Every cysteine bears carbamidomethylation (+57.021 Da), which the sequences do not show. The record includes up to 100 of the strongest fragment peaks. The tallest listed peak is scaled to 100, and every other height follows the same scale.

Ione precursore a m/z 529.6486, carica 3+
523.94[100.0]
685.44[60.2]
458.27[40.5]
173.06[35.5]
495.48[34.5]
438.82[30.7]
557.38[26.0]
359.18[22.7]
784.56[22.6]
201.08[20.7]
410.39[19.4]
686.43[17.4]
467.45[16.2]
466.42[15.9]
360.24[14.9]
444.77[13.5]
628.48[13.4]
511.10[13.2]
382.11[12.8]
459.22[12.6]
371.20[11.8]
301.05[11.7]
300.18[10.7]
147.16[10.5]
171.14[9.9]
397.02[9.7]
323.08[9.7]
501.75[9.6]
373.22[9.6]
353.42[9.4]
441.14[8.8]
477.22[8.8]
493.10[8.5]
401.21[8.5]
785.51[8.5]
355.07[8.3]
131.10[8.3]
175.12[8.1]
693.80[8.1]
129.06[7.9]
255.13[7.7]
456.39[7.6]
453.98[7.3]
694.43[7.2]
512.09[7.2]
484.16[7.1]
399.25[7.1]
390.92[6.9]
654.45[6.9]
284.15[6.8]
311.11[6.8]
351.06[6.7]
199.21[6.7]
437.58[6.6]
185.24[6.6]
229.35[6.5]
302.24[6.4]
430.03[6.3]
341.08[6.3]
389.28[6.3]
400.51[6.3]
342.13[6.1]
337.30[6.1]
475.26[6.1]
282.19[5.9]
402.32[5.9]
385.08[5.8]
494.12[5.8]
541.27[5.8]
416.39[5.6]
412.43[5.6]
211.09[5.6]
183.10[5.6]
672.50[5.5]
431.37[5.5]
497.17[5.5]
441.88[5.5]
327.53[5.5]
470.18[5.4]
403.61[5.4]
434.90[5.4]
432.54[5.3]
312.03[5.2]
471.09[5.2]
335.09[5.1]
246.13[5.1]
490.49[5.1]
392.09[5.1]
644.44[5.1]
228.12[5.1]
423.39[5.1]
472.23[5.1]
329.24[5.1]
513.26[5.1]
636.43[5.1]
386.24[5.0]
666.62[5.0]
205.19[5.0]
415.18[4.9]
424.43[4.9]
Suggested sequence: SLVALSTMVGAVVLAR (confidence 99%)
Chemical formula: C70H127N19O20S
Bond coverage: 11 of 15
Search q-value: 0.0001
Annotation: 173.06: a2 | 175.12: y1 | 183.10: b2-H2O | 201.08: b2 | 246.13: y2 | 282.19: b3-H2O | 300.18: b3 | 359.18: y3 | 371.20: b4 | 458.27: y4 | 459.22: y4 isotope | 523.94: precursor-H2O+++ | 557.38: y5 | 628.48: y6 | 685.44: y7 | 686.43: y7 isotope | 693.80: y14++ | 784.56: y8 | 785.51: y8 isotope

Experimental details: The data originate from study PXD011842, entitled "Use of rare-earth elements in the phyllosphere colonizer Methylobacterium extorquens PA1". The sample was taken from Methylorubrum extorquens PA1. Sample details: strain: PA1; material: bacterial cells. Cleaved with trypsin. Instrument: Orbitrap Fusion (fragmentation by HCD). Fragment tolerance: 0.5 m/z.